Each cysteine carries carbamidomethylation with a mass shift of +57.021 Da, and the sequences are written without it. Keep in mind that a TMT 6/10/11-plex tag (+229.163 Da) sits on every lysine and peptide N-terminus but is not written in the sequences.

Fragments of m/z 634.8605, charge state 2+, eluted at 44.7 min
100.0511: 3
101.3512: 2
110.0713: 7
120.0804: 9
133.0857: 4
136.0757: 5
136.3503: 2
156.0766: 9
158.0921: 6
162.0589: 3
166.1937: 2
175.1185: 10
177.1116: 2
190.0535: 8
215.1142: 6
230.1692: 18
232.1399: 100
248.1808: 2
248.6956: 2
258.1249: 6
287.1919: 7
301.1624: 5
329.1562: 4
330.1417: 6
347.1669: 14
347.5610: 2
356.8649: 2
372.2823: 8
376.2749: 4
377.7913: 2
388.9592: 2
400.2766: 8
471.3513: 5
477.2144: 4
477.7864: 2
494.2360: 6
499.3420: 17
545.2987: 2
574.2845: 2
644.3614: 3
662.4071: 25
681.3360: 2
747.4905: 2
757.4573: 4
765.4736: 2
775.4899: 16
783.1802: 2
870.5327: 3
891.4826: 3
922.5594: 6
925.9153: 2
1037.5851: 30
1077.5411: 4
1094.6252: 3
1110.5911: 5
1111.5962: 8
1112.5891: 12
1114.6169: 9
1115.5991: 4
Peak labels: 175.1185 y1, 232.1399 y2, 347.1669 y3, 494.2360 y4, 287.1919 b1, 400.2766 b2, 499.3420 b3, 662.4071 b4, 775.4899 b5, 922.5594 b6, 1037.5851 b7, 158.0921 y1-NH3, 215.1142 y2-NH3, 329.1562 y3-H2O, 330.1417 y3-NH3, 477.2144 y4-NH3, 372.2823 a2, 471.3513 a3, 747.4905 a5, 120.0804 F immonium, 136.0757 Y immonium, 230.1692 tag ion
Ranking:
- GLVYIFN[Deamidated]GR: 0.99
Modified residues: deamidation on N7
Formula: C57[13C]4H94N13[15N]O15
Calculated monoisotopic mass: 1267.7128 Da
Mass error: -5.0 ppm
Explained intensity: 69%
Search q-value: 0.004
Protein match: Integrin alpha-V (Itgav, P43406)
Position in protein: 401-409
Species: Mus musculus
Order not shown by the fragments: none

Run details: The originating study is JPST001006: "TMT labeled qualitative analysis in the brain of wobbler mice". Species: Mus musculus. Sample details: material: brain; tmt mix: wobbler and wild type; fraction: 5. The proteins had been digested by trypsin. Spectra were acquired on Q Exactive.